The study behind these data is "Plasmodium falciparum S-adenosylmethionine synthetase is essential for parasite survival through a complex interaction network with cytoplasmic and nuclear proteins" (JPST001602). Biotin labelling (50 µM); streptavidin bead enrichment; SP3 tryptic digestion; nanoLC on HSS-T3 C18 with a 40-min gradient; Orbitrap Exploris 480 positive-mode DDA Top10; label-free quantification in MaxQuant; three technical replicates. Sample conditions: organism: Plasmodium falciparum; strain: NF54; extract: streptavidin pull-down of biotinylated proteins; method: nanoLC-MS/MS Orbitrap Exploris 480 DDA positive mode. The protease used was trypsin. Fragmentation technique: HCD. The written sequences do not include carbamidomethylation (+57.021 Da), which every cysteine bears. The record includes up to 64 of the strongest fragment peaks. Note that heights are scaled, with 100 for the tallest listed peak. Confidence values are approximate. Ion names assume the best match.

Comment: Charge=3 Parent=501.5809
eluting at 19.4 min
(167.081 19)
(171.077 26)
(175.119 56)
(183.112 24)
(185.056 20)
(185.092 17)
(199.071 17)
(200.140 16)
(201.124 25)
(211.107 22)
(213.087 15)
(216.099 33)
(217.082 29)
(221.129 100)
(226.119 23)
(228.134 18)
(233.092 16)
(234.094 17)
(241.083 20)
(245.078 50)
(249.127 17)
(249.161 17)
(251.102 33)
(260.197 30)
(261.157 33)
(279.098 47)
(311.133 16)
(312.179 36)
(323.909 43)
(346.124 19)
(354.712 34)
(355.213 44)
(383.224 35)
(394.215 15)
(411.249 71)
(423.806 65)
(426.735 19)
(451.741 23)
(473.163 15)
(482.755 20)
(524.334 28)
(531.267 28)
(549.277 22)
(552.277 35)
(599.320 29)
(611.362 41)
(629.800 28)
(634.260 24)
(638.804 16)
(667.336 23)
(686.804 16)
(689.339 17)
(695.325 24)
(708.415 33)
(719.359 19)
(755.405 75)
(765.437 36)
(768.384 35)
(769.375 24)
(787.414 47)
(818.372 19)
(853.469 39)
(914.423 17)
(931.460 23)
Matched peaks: {"200.14": "a2+", "211.11": "b2-NH3+", "228.13": "b2+", "261.16": "y2+", "552.28": "y4+", "629.80": "y10-NH3++", "667.34": "b6-H2O+", "686.80": "y11-NH3++", "689.34": "y5+", "695.33": "y11++", "818.37": "y6+", "914.42": "y7-NH3+", "931.46": "y7+"}
Interpretation: INTNELEHYQNK
How sure: near certain
Modified residues: none
Formula: C64H99N19O23
Theoretical neutral mass: 1501.7161 Da
Backbone bonds with an ion: 7 of 11
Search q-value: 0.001
Order not shown by the fragments: T3-E5, Y9-Q10, N11-K12